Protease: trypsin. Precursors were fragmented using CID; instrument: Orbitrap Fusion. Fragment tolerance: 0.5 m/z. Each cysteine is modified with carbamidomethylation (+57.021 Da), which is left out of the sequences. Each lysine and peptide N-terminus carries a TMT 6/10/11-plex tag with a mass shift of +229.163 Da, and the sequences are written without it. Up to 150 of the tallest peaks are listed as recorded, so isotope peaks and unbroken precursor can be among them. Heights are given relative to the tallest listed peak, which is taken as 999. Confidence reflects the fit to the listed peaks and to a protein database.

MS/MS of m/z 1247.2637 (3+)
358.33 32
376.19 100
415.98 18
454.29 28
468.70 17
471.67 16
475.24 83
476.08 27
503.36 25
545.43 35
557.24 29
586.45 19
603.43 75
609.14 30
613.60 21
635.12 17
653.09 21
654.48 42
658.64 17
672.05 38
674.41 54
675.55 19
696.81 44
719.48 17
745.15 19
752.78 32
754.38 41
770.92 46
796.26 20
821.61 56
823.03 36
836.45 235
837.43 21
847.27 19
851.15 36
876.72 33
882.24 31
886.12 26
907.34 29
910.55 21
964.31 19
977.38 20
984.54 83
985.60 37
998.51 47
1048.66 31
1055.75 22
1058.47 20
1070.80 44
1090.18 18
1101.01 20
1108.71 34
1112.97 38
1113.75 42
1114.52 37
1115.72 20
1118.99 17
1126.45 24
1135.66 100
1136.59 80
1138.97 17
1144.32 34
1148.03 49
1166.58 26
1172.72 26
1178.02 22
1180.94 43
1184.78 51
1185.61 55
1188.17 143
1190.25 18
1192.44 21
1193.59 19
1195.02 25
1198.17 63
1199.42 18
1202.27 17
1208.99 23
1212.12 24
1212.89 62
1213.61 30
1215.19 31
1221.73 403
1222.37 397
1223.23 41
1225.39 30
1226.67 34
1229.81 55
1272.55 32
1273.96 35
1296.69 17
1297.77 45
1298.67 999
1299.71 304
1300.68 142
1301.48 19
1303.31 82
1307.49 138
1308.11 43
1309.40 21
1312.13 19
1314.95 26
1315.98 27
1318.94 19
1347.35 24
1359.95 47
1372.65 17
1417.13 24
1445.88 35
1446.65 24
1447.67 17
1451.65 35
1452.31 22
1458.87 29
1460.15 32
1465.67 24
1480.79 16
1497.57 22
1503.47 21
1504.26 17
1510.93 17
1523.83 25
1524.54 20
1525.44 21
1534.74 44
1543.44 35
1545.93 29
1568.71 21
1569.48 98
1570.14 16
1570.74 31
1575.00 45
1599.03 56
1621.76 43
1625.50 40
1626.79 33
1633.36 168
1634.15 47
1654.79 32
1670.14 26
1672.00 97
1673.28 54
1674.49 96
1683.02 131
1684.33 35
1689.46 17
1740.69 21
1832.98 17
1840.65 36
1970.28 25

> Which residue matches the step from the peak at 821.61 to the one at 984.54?
Difference 162.93, in line with tyrosine (Y) (residue mass 163.06).

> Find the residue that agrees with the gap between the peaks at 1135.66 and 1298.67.
That is a gap of 163.01, so it matches tyrosine (Y) (residue mass 163.06).

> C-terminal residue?
Lysine, i.e. K.

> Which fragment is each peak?
376.19 (y1 +K) | 603.43 (y4 +GAV) | 674.41 (y5 +A) | 821.61 (y6 +F) | 984.54 (y7 +Y) | 1113.75 (y8 +E) | 1575.00 (y13) | 1672.00 (y14 +P) | 836.45 (y14++) | 886.12 (y15++ +V) | 1108.71 (y19++) | 1221.73 (y21++ +PE) | 1303.31 (y22++ +Y) | 1359.95 (y23++ +L) | 1545.93 (y26++ +QED) | 503.36 (b3 +ADS) | 907.34 (b6 +FQE) | 1135.66 (b8 +DL) | 1298.67 (b9 +Y) | 1569.48 (b26++) | 1633.36 (b28++ +GA) | 1683.02 (b29++ +V) | 358.33 (y1-H2O) | 475.24 (y2 or a3) | 675.55 (y5 isotope) | 1136.59 (b8 isotope) | 1299.71 (b9 isotope)

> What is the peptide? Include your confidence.
ADSFQEDLYPETNDDVPAMTSAEYFAGAVK (confidence 99%)

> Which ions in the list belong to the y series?
y1, y4, y5, y6, y7, y8, y13, y14, y15, y19, y21, y22, y23 and y26.

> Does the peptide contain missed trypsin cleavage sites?
Count: 0.

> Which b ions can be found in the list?
b3, b6, b8, b9, b26, b28 and b29.